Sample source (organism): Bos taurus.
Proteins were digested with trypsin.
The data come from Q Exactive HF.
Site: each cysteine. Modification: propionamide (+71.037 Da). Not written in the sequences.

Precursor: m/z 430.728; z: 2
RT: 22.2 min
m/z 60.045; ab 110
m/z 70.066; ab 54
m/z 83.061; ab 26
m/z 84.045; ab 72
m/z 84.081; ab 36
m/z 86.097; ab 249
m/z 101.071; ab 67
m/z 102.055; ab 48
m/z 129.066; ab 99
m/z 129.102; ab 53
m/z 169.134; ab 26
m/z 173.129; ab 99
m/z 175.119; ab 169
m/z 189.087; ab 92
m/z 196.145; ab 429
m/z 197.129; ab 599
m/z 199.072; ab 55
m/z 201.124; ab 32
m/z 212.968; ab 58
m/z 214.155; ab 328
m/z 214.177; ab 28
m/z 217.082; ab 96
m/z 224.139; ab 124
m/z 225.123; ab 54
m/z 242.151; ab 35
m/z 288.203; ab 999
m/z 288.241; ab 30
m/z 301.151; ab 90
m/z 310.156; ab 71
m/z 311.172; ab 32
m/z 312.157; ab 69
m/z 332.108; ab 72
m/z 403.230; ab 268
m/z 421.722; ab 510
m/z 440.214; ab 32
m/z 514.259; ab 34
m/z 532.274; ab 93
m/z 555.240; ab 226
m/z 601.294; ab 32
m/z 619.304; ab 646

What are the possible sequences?
  QISEDLR (prob. 99%)

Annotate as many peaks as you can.
288.203: y2, 619.304: y5, 421.722: precursor-H2O²⁺, 214.155: a2, 403.230: y3, 86.097: imm. L/I, 555.240: b5-H2O, 175.119: y1, 224.139: b2-H2O, 60.045: imm. S, 173.129: internal IS-CO, 217.082: internal SE, 532.274: y4, 189.087: internal SE-CO, 301.151: y5-H2O²⁺, 332.108: internal SED, 84.045: imm. E-H2O, 310.156: y5²⁺, 312.157: b3-NH3, 101.071: a1, 199.072: internal SE-H2O, 225.123: b2-NH3, 102.055: imm. E, 242.151: b2, 514.259: y4-H2O, 440.214: b4-H2O, 311.172: b3-H2O, 201.124: internal IS, 601.294: y5-H2O

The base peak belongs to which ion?
The m/z 288.203 peak is y2, meaning the last 2 residues (LR), charge 1+.

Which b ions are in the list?
b2.

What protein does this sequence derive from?
Fibrinogen alpha chain (FGA, P02672), residues 132 to 138.

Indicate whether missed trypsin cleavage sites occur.
Zero missed sites.